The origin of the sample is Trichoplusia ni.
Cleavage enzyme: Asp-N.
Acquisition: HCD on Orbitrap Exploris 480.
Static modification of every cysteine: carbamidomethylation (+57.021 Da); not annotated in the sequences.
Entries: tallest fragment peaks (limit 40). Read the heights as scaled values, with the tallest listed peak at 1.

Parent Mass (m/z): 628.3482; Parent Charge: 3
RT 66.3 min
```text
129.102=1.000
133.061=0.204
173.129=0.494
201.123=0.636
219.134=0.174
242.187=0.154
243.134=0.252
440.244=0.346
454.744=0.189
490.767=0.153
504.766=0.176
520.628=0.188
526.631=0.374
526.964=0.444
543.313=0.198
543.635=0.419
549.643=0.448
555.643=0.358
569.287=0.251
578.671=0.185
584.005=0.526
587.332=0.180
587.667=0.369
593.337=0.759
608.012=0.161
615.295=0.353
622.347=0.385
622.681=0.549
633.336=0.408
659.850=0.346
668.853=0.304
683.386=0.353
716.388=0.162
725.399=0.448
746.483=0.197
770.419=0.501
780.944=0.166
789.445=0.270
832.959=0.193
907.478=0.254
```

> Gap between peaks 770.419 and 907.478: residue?
The separation is 137.059, consistent with histidine (H) at residue mass 137.059.

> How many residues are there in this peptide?
The peptide is 17 residues long.

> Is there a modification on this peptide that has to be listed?
No reportable modification.

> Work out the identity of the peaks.
219.134 (y2), 746.483 (y7), 683.386 (b6), 770.419 (b7), 907.478 (b8), 504.766 (b9^2), 569.287 (b10^2), 633.336 (b11^2), 668.853 (b12^2), 725.399 (b13^2), 789.445 (b14^2), 832.959 (b15^2), 659.850 (b12-18^2), 716.388 (b13-18^2), 201.123 (a2), 622.347 (parent-18^3), 622.681 (parent-17^3), 242.187 (int. LK)

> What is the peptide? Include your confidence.
DIQRAVSHTEKALKSLS
How sure: near certain

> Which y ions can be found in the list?
y2 and y7.

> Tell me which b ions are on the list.
b6, b7, b8, b9, b10, b11, b12, b13, b14 and b15.

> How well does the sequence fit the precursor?
The m/z should be 628.3497 in theory, so the error is -2.4 ppm.